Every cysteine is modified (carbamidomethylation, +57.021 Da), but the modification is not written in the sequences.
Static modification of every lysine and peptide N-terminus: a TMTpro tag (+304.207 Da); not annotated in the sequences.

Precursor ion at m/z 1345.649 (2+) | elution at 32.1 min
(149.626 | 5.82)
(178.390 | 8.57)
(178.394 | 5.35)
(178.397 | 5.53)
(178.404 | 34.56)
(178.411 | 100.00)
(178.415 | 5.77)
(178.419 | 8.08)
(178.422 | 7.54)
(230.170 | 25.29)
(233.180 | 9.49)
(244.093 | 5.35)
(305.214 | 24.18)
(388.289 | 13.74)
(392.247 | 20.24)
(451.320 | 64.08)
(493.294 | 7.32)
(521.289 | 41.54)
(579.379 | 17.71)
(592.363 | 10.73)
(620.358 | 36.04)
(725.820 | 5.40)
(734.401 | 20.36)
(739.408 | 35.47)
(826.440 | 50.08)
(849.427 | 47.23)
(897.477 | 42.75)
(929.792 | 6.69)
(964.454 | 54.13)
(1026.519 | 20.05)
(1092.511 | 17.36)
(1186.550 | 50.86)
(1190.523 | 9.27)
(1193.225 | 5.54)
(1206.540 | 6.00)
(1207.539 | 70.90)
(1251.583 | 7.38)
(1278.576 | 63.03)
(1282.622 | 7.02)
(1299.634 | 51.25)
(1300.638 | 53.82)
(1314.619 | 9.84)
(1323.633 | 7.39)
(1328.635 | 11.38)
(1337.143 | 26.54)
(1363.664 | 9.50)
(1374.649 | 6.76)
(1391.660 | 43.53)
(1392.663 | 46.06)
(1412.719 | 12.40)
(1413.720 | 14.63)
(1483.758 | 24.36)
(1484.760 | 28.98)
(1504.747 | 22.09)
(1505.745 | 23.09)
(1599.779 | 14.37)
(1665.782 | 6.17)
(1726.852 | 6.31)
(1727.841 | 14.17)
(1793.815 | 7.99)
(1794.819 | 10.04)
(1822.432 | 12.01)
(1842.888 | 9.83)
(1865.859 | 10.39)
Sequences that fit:
* SEVNDDQDAILCEASCQK - 99%
Modified residues: only the fixed ones
Molecular formula: C97[13C]14H182N26[15N]4O42S2
Theoretical neutral mass: 2689.2820 Da
Intensity explained: 75%
Bond coverage: 17 of 17
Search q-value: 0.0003
Protein's organism: Homo sapiens
Precursor neutral mass: 2689.283 Da
Order not shown by the fragments: none
Ions assigned: b8 = 1207.54, y1 = 451.32, b9 = 1278.58, b6 = 964.45, y8 isotope = 1300.64, y8 = 1299.63, y7 = 1186.55, y4 = 826.44, b5 = 849.43, b10 isotope = 1392.66, b10 = 1391.66, y5 = 897.48, b2 = 521.29, b3 = 620.36, y3 = 739.41, y10 isotope = 1484.76, precursor-NH3 2+ = 1337.14, y10 = 1483.76, cleaved tag = 305.21, b11 isotope = 1505.75, b11 = 1504.75, b4 = 734.40, b1 = 392.25, y6 = 1026.52, y2 = 579.38, b7 = 1092.51, y9 isotope = 1413.72, y9 = 1412.72, a3 = 592.36, b13 isotope = 1794.82, a10 = 1363.66, b8-NH3 = 1190.52, b13 = 1793.82, a2 = 493.29, y12 = 1726.85, internal DQ = 244.09

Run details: Sample organism: Homo sapiens. Proteolytic enzyme: trypsin. MS instrument: Orbitrap Fusion Lumos | fragmentation: HCD.